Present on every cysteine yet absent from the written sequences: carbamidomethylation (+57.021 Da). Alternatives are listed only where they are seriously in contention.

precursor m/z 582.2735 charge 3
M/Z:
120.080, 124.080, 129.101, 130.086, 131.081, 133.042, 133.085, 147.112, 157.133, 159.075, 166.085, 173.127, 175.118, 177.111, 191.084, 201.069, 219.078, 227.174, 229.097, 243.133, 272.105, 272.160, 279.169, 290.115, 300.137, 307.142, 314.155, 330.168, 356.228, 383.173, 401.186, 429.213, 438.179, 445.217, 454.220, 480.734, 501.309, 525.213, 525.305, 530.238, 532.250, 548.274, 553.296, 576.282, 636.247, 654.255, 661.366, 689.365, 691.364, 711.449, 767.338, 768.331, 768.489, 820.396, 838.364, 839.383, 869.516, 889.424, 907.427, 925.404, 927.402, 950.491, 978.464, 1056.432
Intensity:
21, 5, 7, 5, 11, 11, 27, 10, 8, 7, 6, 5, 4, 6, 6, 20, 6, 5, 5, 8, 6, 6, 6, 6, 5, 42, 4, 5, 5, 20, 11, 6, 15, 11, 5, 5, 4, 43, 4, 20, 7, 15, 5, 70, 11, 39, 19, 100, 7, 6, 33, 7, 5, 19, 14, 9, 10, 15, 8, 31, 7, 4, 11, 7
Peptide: M(+15.99)VVT(-18.01)FLMSALESMCK, more likely than not, 75%
Peak identities: [(689.365, "b6"), (576.282, "b5"), (525.213, "y4"), (307.142, "y2"), (654.255, "y5"), (767.338, "y6"), (925.404, "y8"), (120.080, "imm. F"), (201.069, "int(MS-18)"), (661.366, "a6"), (820.396, "b7"), (438.179, "y3"), (889.424, "b8-18"), (838.364, "y7"), (133.042, "imm. C(cam)"), (636.247, "y5-18"), (131.081, "int(SA-28)"), (978.464, "b9"), (147.112, "y1"), (243.133, "int(LE)"), (907.427, "b8"), (159.075, "int(SA)"), (1056.432, "y9"), (129.101, "y1-18"), (272.160, "int(SAL)"), (219.078, "int(MS)"), (191.084, "int(MS-28)"), (429.213, "b4"), (290.115, "y2-17"), (130.086, "y1-17"), (229.097, "b2-18")]

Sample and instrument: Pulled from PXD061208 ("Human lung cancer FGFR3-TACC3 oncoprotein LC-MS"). The analysed material came from Homo sapiens. The sample: strain: A549; material: cell lysate immunoprecipitate; genotype: FGFR3 overexpression; extract: anti-FLAG immunoprecipitation. The protease used was trypsin. Fragmentation: HCD; instrument: Orbitrap Exploris 480.